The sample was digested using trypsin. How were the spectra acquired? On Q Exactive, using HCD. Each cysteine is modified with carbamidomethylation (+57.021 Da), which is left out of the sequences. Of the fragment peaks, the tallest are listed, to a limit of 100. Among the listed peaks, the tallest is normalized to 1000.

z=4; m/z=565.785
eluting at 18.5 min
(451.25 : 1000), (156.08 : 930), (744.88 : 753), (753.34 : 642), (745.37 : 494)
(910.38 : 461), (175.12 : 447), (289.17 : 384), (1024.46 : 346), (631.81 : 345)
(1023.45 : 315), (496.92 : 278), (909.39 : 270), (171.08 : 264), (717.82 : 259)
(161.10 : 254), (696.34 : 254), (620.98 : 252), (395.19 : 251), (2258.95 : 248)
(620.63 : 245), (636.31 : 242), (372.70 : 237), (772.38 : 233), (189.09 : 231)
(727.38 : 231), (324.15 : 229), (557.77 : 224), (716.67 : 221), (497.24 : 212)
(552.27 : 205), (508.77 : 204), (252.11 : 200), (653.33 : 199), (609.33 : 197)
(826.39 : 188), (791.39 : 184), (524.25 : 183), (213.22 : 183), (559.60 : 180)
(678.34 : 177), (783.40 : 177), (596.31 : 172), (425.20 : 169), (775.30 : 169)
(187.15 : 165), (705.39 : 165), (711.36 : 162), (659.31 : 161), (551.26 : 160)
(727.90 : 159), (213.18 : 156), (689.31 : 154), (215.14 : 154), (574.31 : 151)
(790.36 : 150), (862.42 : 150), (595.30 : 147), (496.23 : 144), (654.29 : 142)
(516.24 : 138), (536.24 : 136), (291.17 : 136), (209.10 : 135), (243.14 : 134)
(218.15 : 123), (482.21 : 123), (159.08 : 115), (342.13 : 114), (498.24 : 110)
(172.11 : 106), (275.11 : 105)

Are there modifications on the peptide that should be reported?
No, none.

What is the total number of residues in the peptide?
Residues: 19.

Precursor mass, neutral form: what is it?
In daltons, 2259.111, from (m/z − 1.00728) × 4.

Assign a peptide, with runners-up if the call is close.
LTWHAYPEDAENKEKETAK
Assignment confidence: very high

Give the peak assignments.
a(2) at 187.15; b(2) at 215.14; y(2) at 218.15; y(13)^3 at 496.92; y(14)^3 at 551.26; y(10)^2 at 574.31; b(5) at 609.33; y(16)^3 at 620.63; y(11)^2 at 631.81; y(12)^2 at 696.34; y(6) at 705.39; y(13)^2 at 744.88; b(6) at 772.38; y(14)^2 at 826.39

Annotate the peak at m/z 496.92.
The peak at m/z 496.92 comes from y(13)^3, that is, the last 13 residues (PEDAENKEKETAK), charge 3+.

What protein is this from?
Chromobox protein homolog 5 (CBX5, P45973), residues 172 to 190.

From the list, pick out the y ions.
y2, y6, y10, y11, y12, y13, y14 and y16.